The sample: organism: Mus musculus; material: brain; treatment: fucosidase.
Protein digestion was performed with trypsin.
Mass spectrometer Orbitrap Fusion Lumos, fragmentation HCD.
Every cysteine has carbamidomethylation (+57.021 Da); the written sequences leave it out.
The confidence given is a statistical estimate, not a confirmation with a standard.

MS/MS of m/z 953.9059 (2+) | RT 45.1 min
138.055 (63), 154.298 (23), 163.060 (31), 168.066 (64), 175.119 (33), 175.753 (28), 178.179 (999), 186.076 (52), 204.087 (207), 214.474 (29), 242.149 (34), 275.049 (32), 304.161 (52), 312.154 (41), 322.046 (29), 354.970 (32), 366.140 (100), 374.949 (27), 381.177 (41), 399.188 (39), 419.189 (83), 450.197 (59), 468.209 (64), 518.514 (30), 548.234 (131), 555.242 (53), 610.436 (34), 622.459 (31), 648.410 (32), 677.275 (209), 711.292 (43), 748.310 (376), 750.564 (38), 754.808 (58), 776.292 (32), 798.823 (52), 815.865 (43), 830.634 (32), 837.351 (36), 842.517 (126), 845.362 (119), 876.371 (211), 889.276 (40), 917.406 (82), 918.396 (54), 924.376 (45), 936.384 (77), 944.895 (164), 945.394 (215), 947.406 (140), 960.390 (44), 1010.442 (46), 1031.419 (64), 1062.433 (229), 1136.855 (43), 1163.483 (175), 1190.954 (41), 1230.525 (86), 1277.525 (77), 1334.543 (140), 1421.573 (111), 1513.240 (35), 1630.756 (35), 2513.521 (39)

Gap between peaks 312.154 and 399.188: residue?
Peak-to-peak difference 87.034; matches serine (S), residue mass 87.032.

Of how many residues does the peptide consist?
The peptide is 18 residues long.

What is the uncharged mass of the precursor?
1905.797 Da. Working: subtract the proton mass 1.00728 from the m/z, then multiply by 2.

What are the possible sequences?
* [-17.0265]-QLSSSSGNTDAQAEEDER, probability 99%

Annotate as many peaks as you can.
| m/z | ion |
|---|---|
| 748.31 | y(6) |
| 1062.43 | y(9) |
| 945.39 | precursor-NH3²⁺ |
| 876.37 | y(7) |
| 677.28 | y(5) |
| 1163.48 | y(10) |
| 944.90 | precursor-H2O²⁺ |
| 947.41 | y(8) |
| 1334.54 | y(12) |
| 548.23 | y(4) |
| 845.36 | b(9) |
| 1421.57 | y(13) |
| 1230.53 | b(13) |
| 419.19 | y(3) |
| 1277.53 | y(11) |
| 468.21 | b(5)-H2O |
| 1031.42 | b(11) |
| 754.81 | y(14)²⁺ |
| 555.24 | b(6)-H2O |
| 304.16 | y(2) |
| 960.39 | b(10) |
| 711.29 | y(13)²⁺ |
| 312.15 | b(3) |
| 381.18 | b(4)-H2O |
| 399.19 | b(4) |
| 175.12 | y(1) |

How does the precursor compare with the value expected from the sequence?
The m/z calculates to 953.8985, so the error is +7.8 ppm.